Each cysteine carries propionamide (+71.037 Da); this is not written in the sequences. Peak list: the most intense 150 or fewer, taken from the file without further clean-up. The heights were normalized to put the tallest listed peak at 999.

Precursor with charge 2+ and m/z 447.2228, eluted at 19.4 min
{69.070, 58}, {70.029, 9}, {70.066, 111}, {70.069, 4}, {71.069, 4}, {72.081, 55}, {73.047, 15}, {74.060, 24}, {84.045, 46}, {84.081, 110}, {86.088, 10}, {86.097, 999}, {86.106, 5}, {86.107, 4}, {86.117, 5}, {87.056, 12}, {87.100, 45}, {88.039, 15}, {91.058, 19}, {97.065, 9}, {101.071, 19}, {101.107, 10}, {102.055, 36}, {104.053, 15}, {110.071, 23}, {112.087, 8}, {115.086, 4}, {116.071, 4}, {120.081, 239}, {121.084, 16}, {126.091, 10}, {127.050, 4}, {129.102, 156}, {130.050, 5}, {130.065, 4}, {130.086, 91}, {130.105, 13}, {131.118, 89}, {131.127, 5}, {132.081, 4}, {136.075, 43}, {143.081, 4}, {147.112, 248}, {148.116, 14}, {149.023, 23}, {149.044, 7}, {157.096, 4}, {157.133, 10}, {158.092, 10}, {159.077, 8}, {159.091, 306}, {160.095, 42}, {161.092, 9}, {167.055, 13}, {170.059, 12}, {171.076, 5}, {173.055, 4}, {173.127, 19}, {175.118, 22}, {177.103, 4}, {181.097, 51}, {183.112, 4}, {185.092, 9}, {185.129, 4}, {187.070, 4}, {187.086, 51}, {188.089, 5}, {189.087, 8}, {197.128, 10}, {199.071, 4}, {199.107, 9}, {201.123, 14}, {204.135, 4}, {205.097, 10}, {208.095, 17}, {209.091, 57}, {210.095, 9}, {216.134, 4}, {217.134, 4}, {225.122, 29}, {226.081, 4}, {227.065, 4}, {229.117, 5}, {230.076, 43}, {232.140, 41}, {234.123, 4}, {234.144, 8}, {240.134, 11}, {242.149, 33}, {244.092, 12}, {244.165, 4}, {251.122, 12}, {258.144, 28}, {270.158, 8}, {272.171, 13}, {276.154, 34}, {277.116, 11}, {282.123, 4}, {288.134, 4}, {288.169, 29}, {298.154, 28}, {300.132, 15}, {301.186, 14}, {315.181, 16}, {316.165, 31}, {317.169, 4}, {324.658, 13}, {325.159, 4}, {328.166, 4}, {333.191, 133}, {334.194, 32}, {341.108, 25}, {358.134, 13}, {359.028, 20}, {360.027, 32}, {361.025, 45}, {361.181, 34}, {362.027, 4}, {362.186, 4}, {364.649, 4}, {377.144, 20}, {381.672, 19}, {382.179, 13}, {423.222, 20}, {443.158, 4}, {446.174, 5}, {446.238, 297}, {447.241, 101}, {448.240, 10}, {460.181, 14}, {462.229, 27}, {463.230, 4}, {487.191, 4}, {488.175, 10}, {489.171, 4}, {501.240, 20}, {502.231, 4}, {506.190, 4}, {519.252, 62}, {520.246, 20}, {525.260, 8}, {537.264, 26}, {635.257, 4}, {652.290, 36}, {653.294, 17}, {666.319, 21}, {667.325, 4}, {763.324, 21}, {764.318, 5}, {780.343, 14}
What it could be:
1. IQDNFEK - 0.99
Molecular formula: C39H60N10O14
Precursor error: +2.2 ppm
Intensity explained: 49%
Cleavages seen: 6 of 6
Protein: Glycogen debranching enzyme (AGL, P35573)
Taxon: Homo sapiens
Explained peaks: {"86.097": "Imm-L/I", "147.112": "y1", "120.081": "Imm-F", "129.102": "y1-H2O", "84.081": "Imm-K-NH3", "130.086": "y1-NH3", "519.252": "y4-H2O", "84.045": "Imm-E-H2O", "230.076": "int DN", "652.290": "y5", "102.055": "Imm-E", "276.154": "y2", "242.149": "b2", "225.122": "b2-NH3", "258.144": "y2-H2O", "537.264": "y4", "763.324": "y6-NH3", "377.144": "int DNF", "423.222": "y3", "381.672": "y6-H2O(2+)", "101.071": "Imm-Q", "653.294": "y5 isotope", "121.084": "Imm-F isotope", "88.039": "Imm-D", "148.116": "y1 isotope", "780.343": "y6", "358.134": "int QDN", "87.056": "Imm-N", "244.092": "int QD", "277.116": "int FE", "101.107": "Imm-K"}

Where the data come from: Sample organism: Homo sapiens. Pathological Tau was isolated from post-mortem brain tissue of people with different tauopathies to find disease-specific molecular features. This subset compares progressive supranuclear palsy, corticobasal degeneration and Pick's disease in one brain region (Brodmann area 39). The proteins were cleaved with trypsin. Spectra were recorded on Q Exactive HF using HCD fragmentation.